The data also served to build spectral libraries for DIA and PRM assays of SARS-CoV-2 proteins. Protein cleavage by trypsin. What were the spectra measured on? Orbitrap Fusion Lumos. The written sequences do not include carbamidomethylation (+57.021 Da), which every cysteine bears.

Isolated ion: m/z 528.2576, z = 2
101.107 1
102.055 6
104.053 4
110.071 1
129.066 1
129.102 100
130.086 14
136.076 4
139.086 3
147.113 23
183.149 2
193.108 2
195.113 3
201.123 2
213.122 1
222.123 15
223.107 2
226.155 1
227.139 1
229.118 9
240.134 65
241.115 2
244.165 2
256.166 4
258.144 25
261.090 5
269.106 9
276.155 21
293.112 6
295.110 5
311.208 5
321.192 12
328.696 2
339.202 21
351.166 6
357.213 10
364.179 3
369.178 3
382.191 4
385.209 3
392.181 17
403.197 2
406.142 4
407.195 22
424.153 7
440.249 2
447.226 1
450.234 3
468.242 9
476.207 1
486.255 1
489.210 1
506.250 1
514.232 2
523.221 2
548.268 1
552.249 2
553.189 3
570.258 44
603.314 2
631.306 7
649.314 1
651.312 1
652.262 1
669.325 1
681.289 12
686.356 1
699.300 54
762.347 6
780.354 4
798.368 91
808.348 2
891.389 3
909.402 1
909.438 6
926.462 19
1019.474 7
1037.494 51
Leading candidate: EKVEYMEK, probability 99%
Modifications: none; Elemental formula: C46H74N10O16S; Calculated mass: 1054.5005 Da; Precursor mass error: +0.1 ppm; Cleavages seen: 7 of 7; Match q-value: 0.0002; Measured neutral mass: 1054.501 Da; Order taken from the database: none
Peak identities: 101.11: immonium K, 102.06: a1, 104.05: immonium M, 129.10: y1-H2O, 130.09: y1-NH3, 136.08: immonium Y, 147.11: y1, 201.12: int VE-CO, 229.12: int VE, 240.13: b2-H2O, 241.12: b2-NH3, 258.14: b2, 261.09: int ME, 276.16: y2, 293.11: int EY, 295.11: int YM, 339.20: b3-H2O, 357.21: b3, 392.18: int VEY, 406.14: int EYM-H2O, 407.20: y3, 424.15: int EYM, 468.24: b4-H2O, 486.26: b4, 523.22: int VEYM, 552.25: y4-H2O, 570.26: y4, 631.31: b5-H2O, 649.31: b5, 681.29: y5-H2O, 699.30: y5, 762.35: b6-H2O, 780.35: b6, 798.37: y6, 891.39: b7-H2O, 909.40: b7, 909.44: y7-NH3, 926.46: y7